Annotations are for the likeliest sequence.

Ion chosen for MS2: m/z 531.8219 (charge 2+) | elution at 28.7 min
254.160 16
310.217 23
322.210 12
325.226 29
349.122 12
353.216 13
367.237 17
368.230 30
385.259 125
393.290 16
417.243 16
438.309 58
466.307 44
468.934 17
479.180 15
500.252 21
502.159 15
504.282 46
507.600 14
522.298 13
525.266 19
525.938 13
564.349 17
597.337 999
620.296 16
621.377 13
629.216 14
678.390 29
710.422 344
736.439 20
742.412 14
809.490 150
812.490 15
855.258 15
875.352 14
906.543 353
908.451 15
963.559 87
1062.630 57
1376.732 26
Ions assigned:
a4 325.226
b4 353.216
int GPVL 367.237
y3-NH3 368.230
y3 385.259
a5 438.309
b5 466.307
y5 597.337
b7 678.390
y6 710.422
y7 809.490
y8 906.543
y9 963.559
precursor 1062.630
Candidates, best first:
1. VGPVLPDPIR 99%
PTMs: none
Chemical formula: C49H83N13O13
Theoretical neutral mass: 1061.6233 Da
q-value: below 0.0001
Order taken from the database: P6-D7, P8-R10

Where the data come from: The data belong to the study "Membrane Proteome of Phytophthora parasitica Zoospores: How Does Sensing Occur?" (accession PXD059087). Species sampled: Phytophthora nicotianae. Experimental condition: material: zoospore flagella membrane fraction; time: zoospore stage; medium: V8 liquid medium, then 2% water agar for 7 days, zoospores released in water; extract: membrane-enriched (Mem-PER), SDS-PAGE gel band in-gel tryptic digest. Digestion enzyme: trypsin. For these measurements the instrument was timsTOF Pro.